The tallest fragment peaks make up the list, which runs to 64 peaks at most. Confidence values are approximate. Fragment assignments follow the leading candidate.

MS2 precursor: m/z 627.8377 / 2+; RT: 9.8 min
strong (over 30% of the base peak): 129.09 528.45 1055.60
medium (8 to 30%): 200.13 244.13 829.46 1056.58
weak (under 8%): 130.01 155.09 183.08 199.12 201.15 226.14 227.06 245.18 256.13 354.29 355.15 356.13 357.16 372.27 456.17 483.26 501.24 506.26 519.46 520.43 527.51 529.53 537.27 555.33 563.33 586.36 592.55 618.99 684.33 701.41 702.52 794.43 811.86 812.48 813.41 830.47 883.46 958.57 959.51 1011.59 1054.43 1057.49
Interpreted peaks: 129.09 (y1-H2O), 200.13 (b2), 227.06 (y2-NH3), 244.13 (y2), 355.15 (y3-NH3), 356.13 (y3-NH3 iso1), 372.27 (y3), 501.24 (y4), 519.46 (y9-H2O^2), 528.45 (y9^2), 537.27 (b5-NH3), 592.55 (y10^2), 618.99 (precursor-H2O^2), 701.41 (y6), 702.52 (y6 iso1), 812.48 (y7-NH3), 813.41 (y7-NH3 iso1), 829.46 (y7), 830.47 (y7 iso1), 883.46 (b8), 958.57 (y8), 959.51 (y8 iso1), 1011.59 (b9), 1055.60 (y9), 1056.58 (y9 iso1)
Proposed peptides:
  AKPEQTVEQPK 0.99
Formula: C54H91N15O19
Monoisotopic mass: 1253.6616 Da
Precursor mass error: -0.6 ppm
Share of listed intensity explained: 91%
Cleavages seen: 8 of 10
Taxon: Ruminiclostridium cellulolyticum
Precursor neutral mass: 1253.661 Da
Stretches of unproven order: T6-V7, P10-K11

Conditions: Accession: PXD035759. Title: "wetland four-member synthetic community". Recorded for this sample: organism: Ruminiclostridium cellulolyticum + Desulfovibrio vulgaris + Methanospirillum hungatei + Methanosaeta concilii; strain: H10 + Hildenborough + JF-1 + GP6; material: cells (quad-culture cell pellet); medium: modified VM medium with 10 g/L cellulose. The proteins had been digested by trypsin. The fragmentation method was HCD, and the measurements were made on LTQ Orbitrap Elite. MS2 resolution: low (0.5 m/z tolerance).